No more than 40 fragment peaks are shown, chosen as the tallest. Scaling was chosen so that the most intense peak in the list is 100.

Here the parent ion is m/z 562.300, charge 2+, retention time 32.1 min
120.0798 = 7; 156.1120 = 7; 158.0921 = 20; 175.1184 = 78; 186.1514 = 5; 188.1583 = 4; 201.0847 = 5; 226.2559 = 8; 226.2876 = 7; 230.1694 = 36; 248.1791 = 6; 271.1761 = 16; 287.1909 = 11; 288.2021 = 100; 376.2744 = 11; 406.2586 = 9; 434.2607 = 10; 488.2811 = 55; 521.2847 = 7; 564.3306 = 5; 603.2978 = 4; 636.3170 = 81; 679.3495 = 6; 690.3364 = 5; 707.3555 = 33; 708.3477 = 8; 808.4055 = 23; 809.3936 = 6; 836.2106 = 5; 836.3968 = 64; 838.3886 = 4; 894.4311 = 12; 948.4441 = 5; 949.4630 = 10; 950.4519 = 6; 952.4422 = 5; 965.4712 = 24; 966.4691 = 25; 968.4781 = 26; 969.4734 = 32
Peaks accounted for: imm F (120.0798); y1-NH3 (158.0921); y1 (175.1184); internal AE (201.0847); intact tag (230.1694); y2-NH3 (271.1761); b1 (287.1909); y2 (288.2021); b2 (434.2607); y4 (488.2811); b4 (636.3170); y6 (690.3364); b5 (707.3555); a6 (808.4055); b6 (836.3968)
Best match: [TMT6plex]-GFSDAEIR
Match probability: 0.99
Formula: C46[13C]4H79N12[15N]O16 | Calculated mass: 1122.5872 Da | Intensity explained: 69% | Protein: Chromodomain-helicase-DNA-binding protein 1 (CHD1, O14646) | Location: 1125-1132 | Residues the ladder does not order: S3-D4

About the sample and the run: Species sampled: Homo sapiens. The sample: strain: SaOS-2; material: osteosarcoma cells; tmt mix: MST4 overexpression and empty vector control, three replicates each. Proteolysis was carried out with trypsin. Data were collected with HCD fragmentation on Orbitrap Fusion.